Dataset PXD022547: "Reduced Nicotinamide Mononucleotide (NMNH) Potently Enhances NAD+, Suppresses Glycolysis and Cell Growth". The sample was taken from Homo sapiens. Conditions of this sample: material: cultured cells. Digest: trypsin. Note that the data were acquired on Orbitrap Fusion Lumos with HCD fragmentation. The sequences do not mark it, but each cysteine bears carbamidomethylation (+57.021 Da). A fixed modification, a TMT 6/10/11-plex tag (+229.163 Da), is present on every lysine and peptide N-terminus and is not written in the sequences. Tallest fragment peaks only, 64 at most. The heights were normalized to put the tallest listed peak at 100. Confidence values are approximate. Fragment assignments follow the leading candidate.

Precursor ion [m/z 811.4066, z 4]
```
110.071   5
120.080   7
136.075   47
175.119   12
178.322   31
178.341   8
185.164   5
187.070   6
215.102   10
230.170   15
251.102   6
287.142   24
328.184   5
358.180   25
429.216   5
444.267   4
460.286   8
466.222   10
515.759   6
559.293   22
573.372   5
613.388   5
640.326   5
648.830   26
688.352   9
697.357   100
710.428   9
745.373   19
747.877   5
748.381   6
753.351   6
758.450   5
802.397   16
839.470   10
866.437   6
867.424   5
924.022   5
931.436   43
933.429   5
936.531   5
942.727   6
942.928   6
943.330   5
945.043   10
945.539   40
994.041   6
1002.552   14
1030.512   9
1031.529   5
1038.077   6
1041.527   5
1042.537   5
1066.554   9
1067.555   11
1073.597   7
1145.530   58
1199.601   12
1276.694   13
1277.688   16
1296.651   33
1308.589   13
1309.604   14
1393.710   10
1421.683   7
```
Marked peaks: 697.357 = y13++, 1145.530 = b8, 136.075 = immonium Y, 931.436 = b6, 1296.651 = y12, 648.830 = y12++, 559.293 = b3, 745.373 = b4, 802.397 = b5, 230.170 = cleaved tag, 1308.589 = b9, 1199.601 = y11, 175.119 = y1, 215.102 = internal-VD, 839.470 = y7, 1393.710 = y13, 710.428 = y6, 688.352 = y13-H2O++, 1030.512 = b7, 460.286 = y4, 1421.683 = b10, 748.381 = y14++ isotope, 187.070 = internal-GE, 640.326 = y12-NH3++, 1042.537 = y9 isotope, 573.372 = y5, 747.877 = y14++, 110.071 = immonium H, 1041.527 = y9, 444.267 = b2
Match: DVDWGEVDYLIVDTPPGTSDEHLSVVR (near certain)
Molecular formula: C141[13C]4H221N34[15N]O49
Calculated mass: 3241.5982 Da
Mass error: -0.3 ppm
Share of listed intensity explained: 61%
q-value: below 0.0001
Protein: Cytosolic Fe-S cluster assembly factor NUBP1 (NUBP1, P53384)
Location: 159-185
Organism: Homo sapiens
Neutral mass: 3241.597 Da